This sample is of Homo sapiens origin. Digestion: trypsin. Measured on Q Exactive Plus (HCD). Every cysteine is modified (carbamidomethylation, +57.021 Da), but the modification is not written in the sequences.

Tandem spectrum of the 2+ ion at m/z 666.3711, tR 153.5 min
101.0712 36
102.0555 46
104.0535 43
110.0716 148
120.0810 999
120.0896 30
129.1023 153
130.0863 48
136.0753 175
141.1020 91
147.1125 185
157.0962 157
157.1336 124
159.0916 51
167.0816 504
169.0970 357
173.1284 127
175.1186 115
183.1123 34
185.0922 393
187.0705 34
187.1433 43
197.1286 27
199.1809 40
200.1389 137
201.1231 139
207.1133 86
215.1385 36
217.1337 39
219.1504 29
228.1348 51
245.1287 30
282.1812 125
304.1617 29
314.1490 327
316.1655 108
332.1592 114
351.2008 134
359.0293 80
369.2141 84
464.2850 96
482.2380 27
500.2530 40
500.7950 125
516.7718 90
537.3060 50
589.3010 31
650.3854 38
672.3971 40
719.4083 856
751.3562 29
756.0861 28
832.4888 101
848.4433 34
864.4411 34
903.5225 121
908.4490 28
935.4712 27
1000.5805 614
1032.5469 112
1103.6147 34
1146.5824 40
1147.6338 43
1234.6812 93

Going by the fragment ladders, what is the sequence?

At charge 2+, a precursor m/z of 666.3711 gives a neutral mass of 1330.728 Da.

y-ion series, C-terminus onward, starting at 19.018 (water plus a proton):
y1 147.1125: +128.0947 = K
y3 351.2008: +204.0883 = a gap consistent with F + G
y4 464.2850: +113.0842 = L/I
y? 719.4083: +255.1233 = a gap (residues unknown)
y? 832.4888: +113.0805 = L/I
y? 903.5225: +71.0337 = A
y? 1000.5805: +97.0580 = P
y? 1147.6338: +147.0533 = F
y? 1234.6812: +87.0474 = S
From the last y ion to the intact peptide (MH+): 97.05 = P

b series, reading in from the N-terminus, initial value a proton (1.007):
b2 185.0922: +184.0849 = a gap consistent with P + S
b3 332.1592: +147.0670 = F
b5 500.2530: +168.0938 = a gap consistent with A + P

Together the steps give PSFPAL(255.1233 Da)L(204.0883 Da)K, with each open stretch written as its mass. L stands for leucine or isoleucine, which have the same mass.

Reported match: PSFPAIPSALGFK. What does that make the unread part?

- PSA: calculated 255.122, observed 255.1233
- GF: calculated 204.090, observed 204.0883
Whole peptide: calculated 1330.729 Da, measured 1330.728.

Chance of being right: 0.99
Peak identities:
147.1125: y1
351.2008: y3
464.2850: y4
719.4083: y7
832.4888: y8
903.5225: y9
1000.5805: y10
500.7950: y10 2+
1147.6338: y11
1234.6812: y12
185.0922: b2
332.1592: b3
500.2530: b5
129.1023: y1-H2O
130.0863: y1-NH3
167.0816: b2-H2O
314.1490: b3-H2O
482.2380: b5-H2O
157.0962: a2
304.1617: a3
141.1020: internal-PA-CO
169.0970: internal-PA
217.1337: internal-FP-CO
245.1287: internal-FP
282.1812: internal-PAI
316.1655: internal-FPA
369.2141: internal-AIPS
537.3060: internal-PAIPSA
120.0810: imm(F)